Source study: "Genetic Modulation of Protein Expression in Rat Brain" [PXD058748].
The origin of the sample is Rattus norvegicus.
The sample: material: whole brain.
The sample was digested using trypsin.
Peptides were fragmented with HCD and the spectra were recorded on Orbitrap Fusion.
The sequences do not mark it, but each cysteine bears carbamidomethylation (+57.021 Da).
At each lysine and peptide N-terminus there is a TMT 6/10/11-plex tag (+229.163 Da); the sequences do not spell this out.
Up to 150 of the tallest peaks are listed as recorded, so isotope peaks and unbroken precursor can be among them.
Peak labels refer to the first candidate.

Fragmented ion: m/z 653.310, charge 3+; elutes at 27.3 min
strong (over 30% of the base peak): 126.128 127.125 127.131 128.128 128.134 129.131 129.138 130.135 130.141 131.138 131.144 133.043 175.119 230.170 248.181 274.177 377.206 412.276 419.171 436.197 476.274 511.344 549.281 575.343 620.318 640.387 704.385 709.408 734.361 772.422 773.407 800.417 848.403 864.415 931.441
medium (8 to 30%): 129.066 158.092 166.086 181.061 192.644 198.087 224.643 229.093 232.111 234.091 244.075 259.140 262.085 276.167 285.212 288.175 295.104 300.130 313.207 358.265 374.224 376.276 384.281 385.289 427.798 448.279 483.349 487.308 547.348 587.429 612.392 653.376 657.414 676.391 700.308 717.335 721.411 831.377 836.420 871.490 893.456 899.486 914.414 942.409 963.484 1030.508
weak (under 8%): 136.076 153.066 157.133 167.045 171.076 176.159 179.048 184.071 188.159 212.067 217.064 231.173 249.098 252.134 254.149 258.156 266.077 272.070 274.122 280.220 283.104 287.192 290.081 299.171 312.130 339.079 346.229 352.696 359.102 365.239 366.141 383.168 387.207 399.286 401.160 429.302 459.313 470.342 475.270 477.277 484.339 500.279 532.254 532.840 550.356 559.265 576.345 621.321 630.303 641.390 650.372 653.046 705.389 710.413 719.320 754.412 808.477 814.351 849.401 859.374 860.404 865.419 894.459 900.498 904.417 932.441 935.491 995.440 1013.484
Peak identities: 175.12 y(1), 276.17 y(2), 436.20 y(3), 549.28 y(4), 620.32 y(5), 734.36 y(6), 848.40 y(7), 995.44 y(8), 377.21 b(1), 476.27 b(2), 575.34 b(3), 704.39 b(4), 864.42 b(5), 963.48 b(6), 158.09 y(1)-NH3, 258.16 y(2)-H2O, 259.14 y(2)-NH3, 419.17 y(3)-NH3, 532.25 y(4)-NH3, 717.34 y(6)-NH3, 831.38 y(7)-NH3, 931.44 y(8)-CH4SO, 1030.51 y(9)-CH4SO, 412.28 b(2)-CH4SO, 511.34 b(3)-CH4SO, 640.39 b(4)-CH4SO, 800.42 b(5)-CH4SO, 899.49 b(6)-CH4SO, 448.28 a(2), 547.35 a(3), 676.39 a(4), 836.42 a(5), 935.49 a(6), 229.09 NN internal, 234.09 M(+15.99)N-CO internal, 262.09 M(+15.99)N internal, 272.07 EC-H2O internal, 274.12 IC internal, 290.08 EC internal, 299.17 NAI internal, 300.13 NNA internal, 133.04 imm. C(cam), 230.17 intact tag, 126.13 reporter ion, 127.13 reporter ion, 127.13 reporter ion, 128.13 reporter ion, 128.13 reporter ion, 129.13 reporter ion, 129.14 reporter ion, 130.14 reporter ion, 130.14 reporter ion, 131.14 reporter ion, 131.14 reporter ion, 231.17 intact tag M+1, 477.28 b(2) M+1, 576.35 b(3) M+1, 621.32 y(5) M+1, 641.39 b(4)-CH4SO M+1, 705.39 b(4) M+1, 849.40 y(7) M+1, 865.42 b(5) M+1, 932.44 y(8)-CH4SO M+1
Leading candidate: M(+15.99)VVECVM(+15.99)NNAICTR (high)
Modifications: oxidation on M1 and oxidation on M7
Molecular formula: C75[13C]4H137N22[15N]O26S4
Calculated monoisotopic mass: 1956.9093 Da
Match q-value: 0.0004
Taxon: Rattus norvegicus
Measured neutral mass: 1956.908 Da